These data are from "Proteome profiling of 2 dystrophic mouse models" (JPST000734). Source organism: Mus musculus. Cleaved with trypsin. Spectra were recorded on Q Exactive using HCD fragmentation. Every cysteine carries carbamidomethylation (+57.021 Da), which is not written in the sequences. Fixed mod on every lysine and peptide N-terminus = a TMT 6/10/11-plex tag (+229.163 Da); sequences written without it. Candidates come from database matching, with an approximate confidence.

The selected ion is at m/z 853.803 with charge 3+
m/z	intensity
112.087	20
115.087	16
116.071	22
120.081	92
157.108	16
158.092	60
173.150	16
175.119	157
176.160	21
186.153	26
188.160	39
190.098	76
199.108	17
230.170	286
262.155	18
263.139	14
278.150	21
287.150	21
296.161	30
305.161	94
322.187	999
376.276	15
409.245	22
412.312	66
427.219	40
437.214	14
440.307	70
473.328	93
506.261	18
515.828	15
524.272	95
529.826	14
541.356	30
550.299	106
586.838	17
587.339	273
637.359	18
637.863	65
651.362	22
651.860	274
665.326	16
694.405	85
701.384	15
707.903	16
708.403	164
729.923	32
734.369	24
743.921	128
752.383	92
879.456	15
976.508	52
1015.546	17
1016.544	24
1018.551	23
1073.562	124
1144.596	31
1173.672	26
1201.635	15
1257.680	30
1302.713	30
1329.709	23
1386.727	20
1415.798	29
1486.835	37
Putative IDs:
* PITCKDELAPPTLDLDFR - almost certain, 99%
Mods: only the fixed ones | Cleavages seen: 15 of 17 | Protein: Titin (Ttn, A2ASS6) | Residues the ladder does not order: P1-I2, T12-L13
Ions assigned:
322.19 y2
230.17 cleaved tag
651.86 b7^2
587.34 b6^2
708.40 b8^2
175.12 y1
743.92 b9^2
1073.56 y9
550.30 y4
524.27 PPTLD internal
305.16 y2-NH3
120.08 imm. F
440.31 b2
412.31 a2
158.09 y1-NH3
976.51 y8
427.22 PTLD internal
1486.84 b9
1144.60 y10
296.16 PPT internal
1257.68 y11
541.36 b3
1302.71 b7
1415.80 b8
1173.67 b6
734.37 TCKD internal
409.25 PPTL internal
278.15 PPT-H2O internal
112.09 imm. R-NH3
1386.73 y12
637.36 PPTLDL internal
199.11 PT internal
665.33 y5
157.11 y1-H2O
701.38 b4
879.46 y7
529.83 b5^2
437.21 y3